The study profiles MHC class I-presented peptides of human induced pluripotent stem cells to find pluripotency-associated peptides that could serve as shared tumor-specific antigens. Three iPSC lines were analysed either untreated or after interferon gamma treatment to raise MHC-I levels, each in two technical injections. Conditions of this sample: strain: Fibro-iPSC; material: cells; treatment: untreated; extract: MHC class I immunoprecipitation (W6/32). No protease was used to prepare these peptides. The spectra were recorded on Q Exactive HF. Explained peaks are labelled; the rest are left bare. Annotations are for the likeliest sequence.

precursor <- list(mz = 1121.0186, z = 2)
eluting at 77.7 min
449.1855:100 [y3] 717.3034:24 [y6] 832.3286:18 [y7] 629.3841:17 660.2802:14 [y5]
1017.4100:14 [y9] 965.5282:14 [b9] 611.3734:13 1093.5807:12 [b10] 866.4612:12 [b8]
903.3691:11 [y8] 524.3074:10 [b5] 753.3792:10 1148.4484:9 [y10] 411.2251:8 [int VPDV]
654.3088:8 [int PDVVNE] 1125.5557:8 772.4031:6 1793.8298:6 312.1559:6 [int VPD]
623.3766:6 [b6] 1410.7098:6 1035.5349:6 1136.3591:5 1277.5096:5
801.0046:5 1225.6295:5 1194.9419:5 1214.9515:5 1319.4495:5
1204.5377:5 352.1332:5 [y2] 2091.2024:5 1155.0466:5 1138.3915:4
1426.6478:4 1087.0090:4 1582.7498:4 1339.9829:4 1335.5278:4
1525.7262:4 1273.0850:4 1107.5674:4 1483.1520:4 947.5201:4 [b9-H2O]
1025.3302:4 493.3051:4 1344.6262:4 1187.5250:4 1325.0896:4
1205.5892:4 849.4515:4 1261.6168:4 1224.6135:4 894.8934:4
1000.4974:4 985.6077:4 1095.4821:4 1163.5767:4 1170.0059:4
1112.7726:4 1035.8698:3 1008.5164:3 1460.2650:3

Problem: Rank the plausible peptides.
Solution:
* LVPDVVNEVQMNADGPNPWM(+15.99) [high]

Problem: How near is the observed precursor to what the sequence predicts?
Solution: From the calculated m/z, 1121.0194, an error of -0.7 ppm follows.

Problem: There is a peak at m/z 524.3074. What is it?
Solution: For m/z 524.3074, the assignment is b5: the first 5 residues (LVPDV), charge 1+.

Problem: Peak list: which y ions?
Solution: y2, y3, y5, y6, y7, y8, y9 and y10.

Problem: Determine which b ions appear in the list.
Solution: b5, b6, b8, b9 and b10.